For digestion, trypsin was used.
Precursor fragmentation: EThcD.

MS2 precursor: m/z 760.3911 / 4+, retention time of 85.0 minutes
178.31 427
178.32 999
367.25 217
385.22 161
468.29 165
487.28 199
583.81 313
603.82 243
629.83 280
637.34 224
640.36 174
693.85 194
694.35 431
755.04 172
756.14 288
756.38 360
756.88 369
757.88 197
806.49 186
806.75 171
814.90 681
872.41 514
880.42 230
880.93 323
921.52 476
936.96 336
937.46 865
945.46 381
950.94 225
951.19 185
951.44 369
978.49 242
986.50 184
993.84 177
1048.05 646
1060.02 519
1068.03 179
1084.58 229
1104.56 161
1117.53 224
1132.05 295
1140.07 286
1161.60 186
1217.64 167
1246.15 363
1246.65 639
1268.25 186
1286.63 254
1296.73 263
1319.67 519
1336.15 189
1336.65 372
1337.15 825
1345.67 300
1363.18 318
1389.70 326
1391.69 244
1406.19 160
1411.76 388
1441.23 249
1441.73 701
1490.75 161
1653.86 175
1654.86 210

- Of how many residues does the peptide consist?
  It has 27 residues.

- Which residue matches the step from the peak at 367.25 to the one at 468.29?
  The gap is 101.04, which matches threonine (T), residue mass 101.05.

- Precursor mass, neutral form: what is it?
  The expression (m/z − 1.00728) × 4 evaluates to 3037.535 Da.

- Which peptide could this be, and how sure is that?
  VLHTLPQDYVIDNQEGVREPLGM[Oxidation]SGVR
ID confidence: 0.99

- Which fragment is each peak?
  367.25 -> c3+; 385.22 -> int. VRE; 468.29 -> c4+; 583.81 -> b10++; 637.34 -> y12++; 640.36 -> b11++; 693.85 -> z13++; 756.14 -> p-NH3++++; 756.38 -> p-NH3++++ isotope; 756.88 -> y14-H2O++; 757.88 -> z14++; 806.49 -> c7+; 814.90 -> z15++; 872.41 -> z16++; 880.42 -> y16++; 880.93 -> y16++ isotope; 921.52 -> c8+; 936.96 -> y17++; 937.46 -> z25+++; 945.46 -> z9+; 978.49 -> z18++; 986.50 -> y18++; 1048.05 -> c18++; 1060.02 -> z19++; 1068.03 -> y19++; 1084.58 -> c9+; 1117.53 -> z20++; 1217.64 -> c21++; 1246.15 -> c22++; 1246.65 -> c22++ isotope; 1286.63 -> z23++; 1296.73 -> c11+; 1319.67 -> c23++; 1336.15 -> y24-H2O++; 1336.65 -> y24-NH3++; 1337.15 -> z24++; 1345.67 -> b24-H2O++; 1363.18 -> c24++; 1391.69 -> c25++; 1411.76 -> c12+; 1441.23 -> c26++; 1441.73 -> c26++ isotope; 1653.86 -> c14+; 1654.86 -> c14+ isotope

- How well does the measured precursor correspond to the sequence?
  theoretical_mz=760.3896; error=+2.0 ppm.

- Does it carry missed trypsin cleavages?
  1 altogether: after R18.

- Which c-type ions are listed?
  c3, c4, c7, c8, c9, c11, c12, c14, c18, c21, c22, c23, c24, c25 and c26.

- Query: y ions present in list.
  y12, y16, y17, y18 and y19.